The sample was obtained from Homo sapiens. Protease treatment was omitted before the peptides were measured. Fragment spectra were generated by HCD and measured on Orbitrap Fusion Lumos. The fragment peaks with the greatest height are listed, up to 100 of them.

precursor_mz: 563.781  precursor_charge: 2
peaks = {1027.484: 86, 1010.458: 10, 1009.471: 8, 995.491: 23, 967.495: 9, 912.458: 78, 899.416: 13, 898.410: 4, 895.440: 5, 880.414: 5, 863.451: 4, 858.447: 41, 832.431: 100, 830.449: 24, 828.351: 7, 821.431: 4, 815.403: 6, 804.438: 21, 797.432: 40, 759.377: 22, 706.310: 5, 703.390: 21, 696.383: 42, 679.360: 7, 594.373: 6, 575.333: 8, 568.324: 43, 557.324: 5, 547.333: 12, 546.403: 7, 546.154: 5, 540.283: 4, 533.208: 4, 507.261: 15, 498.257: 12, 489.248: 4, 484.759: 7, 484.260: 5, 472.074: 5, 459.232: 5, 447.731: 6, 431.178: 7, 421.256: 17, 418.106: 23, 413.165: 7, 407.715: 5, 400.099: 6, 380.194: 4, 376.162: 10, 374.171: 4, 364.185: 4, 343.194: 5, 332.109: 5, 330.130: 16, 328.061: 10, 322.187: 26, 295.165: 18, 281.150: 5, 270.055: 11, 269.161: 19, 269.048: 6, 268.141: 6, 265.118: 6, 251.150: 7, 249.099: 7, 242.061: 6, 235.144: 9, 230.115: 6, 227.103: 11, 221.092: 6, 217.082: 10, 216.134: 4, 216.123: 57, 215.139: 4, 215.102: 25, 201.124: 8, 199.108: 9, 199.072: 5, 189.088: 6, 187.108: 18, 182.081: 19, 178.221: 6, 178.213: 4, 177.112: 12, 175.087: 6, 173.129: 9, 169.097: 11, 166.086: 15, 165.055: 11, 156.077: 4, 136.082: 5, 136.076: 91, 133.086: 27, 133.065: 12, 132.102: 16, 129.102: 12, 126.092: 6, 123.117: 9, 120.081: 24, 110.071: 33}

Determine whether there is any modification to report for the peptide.
No modifications to list.

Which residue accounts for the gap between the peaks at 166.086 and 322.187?
A residue mass of 156.101, that of arginine (R), matches the observed gap of 156.101.

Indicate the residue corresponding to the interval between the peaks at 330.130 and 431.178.
Observed difference: 101.048. Matching residue: threonine (T). Residue mass: 101.048.

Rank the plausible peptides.
VDDTQFVRF
Reliability: high

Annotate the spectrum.
y1 166.086
y2 322.187
y3 421.256
y4 568.324
y5 696.383
y6 797.432
y7 912.458
y8 1027.484
b2 215.102
b3 330.130
b4 431.178
b6 706.310
y5-NH3 679.360
y7-NH3 895.440
y7-H2O++ 447.731
y8-H2O 1009.471
y8-NH3 1010.458
b4-H2O 413.165
a2 187.108
int DDT 332.109
imm(F) 120.081

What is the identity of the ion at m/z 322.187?
The m/z 322.187 peak is y2, meaning the last 2 residues (RF), charge 1+.

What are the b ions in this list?
b2, b3, b4 and b6.